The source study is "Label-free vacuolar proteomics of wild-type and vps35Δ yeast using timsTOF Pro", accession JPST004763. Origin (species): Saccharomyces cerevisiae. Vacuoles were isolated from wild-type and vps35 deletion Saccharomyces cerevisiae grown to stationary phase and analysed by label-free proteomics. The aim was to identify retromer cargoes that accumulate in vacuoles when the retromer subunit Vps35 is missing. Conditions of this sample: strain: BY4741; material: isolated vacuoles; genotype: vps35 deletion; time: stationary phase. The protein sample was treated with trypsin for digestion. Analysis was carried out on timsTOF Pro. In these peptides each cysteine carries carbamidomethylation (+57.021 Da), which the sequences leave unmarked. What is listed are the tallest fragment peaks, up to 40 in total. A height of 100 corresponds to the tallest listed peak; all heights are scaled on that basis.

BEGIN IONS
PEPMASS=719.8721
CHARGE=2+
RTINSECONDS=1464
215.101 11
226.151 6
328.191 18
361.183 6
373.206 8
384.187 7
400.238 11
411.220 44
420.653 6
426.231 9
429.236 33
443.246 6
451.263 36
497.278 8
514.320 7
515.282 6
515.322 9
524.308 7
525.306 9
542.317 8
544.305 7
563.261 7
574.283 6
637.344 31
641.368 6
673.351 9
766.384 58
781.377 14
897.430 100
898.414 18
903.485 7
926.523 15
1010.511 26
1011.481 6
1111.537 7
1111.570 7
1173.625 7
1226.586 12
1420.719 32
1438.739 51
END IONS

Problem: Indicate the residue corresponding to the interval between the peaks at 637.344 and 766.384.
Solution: Spacing 129.040 -> glutamate (E), residue mass 129.043.

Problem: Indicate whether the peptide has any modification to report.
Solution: No.

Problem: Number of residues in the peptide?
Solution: It contains 11 residues.

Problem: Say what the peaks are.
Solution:
451.263: y3 +YLR
637.344: y4 +W
766.384: y5 +E
897.430: y6 +M
1010.511: y7 +L
1111.570: y8 +T
1226.586: y9 +D
328.191: b3 +LVD
429.236: b4 +T
542.317: b5 +L
673.351: b6 +M
411.220: b4-H2O
524.308: b5-H2O
514.320: a5
1438.739: precursor
215.101: int(VD)

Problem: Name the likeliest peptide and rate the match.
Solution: LVDTLMEWYLR
Reliability: very high, 99%